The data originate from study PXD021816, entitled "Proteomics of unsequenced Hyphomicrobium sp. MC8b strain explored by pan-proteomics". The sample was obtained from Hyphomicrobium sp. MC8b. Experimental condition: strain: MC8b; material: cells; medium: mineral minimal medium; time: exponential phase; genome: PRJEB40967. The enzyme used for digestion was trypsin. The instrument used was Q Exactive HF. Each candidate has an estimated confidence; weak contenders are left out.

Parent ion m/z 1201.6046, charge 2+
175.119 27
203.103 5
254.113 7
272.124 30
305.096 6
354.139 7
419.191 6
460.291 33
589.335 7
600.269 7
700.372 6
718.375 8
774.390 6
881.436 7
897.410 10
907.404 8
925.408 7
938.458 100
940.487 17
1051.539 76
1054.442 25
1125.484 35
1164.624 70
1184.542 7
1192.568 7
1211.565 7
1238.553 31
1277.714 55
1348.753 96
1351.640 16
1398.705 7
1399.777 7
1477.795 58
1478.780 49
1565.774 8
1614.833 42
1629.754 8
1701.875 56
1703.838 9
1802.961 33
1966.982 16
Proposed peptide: TTSFYTSHEALLLGYEEALTR
Probability: 90%
Runners-up: n/a
Modified residues: none | Monoisotopic mass: 2401.1802 Da | Mass error: +6.0 ppm | Matched intensity: 84% | Bonds covered: 15 of 20 | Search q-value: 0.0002 | Measured neutral mass: 2401.195 Da | Residues the ladder does not order: S3-Y5, A18-T20
Explained peaks:
175.119 → y1
203.103 → b2
272.124 → b3-H2O
354.139 → internal SHE
419.191 → b4-H2O
460.291 → y4
589.335 → y5
600.269 → b5
700.372 → y6-H2O
718.375 → y6
881.436 → y7
897.410 → a8
907.404 → b8-H2O
925.408 → b8
938.458 → y8
1051.539 → y9
1054.442 → b9
1125.484 → b10
1164.624 → y10
1238.553 → b11
1277.714 → y11
1348.753 → y12
1351.640 → b12
1477.795 → y13
1614.833 → y14
1701.875 → y15
1802.961 → y16